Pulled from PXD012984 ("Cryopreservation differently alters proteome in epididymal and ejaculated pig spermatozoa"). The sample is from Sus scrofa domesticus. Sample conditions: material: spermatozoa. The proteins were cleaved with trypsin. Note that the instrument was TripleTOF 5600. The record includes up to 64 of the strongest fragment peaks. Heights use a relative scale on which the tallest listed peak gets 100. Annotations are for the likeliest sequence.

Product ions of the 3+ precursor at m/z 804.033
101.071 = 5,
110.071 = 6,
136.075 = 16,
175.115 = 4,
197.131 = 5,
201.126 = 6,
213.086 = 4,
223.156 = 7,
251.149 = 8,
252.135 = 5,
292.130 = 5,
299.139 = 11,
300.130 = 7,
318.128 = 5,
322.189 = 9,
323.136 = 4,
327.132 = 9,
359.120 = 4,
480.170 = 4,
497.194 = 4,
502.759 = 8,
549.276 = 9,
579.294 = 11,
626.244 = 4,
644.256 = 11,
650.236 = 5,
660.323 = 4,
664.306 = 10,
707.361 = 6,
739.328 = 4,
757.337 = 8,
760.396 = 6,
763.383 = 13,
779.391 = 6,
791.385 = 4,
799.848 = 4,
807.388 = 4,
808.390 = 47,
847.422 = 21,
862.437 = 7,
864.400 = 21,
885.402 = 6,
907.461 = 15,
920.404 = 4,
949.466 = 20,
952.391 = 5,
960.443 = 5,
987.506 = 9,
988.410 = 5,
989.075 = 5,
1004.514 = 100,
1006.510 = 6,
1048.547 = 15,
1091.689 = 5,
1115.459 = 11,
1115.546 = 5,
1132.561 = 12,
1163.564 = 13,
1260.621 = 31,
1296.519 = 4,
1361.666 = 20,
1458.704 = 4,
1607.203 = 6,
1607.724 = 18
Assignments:
imm. Q 101.071
imm. Y 136.075
internal YQ 292.130
a2 299.139
internal STE 318.128
y2 322.189
b2 327.132
internal QDD 359.120
b4-18 497.194
y8^2 502.759
y4 579.294
b5-18 626.244
b5 644.256
b6-18 739.328
b6 757.337
y6 808.390
b7 885.402
y7 907.461
y8-17 987.506
y8 1004.514
b9 1115.459
y9-17 1115.546
y9 1132.561
Likeliest peptide: YYSTEIQDDYQPVTQQEFR
Certainty: firm, 99%
Modified residues: none
Elemental formula: C107H152N26O38
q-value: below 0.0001
Precursor neutral mass: 2409.077 Da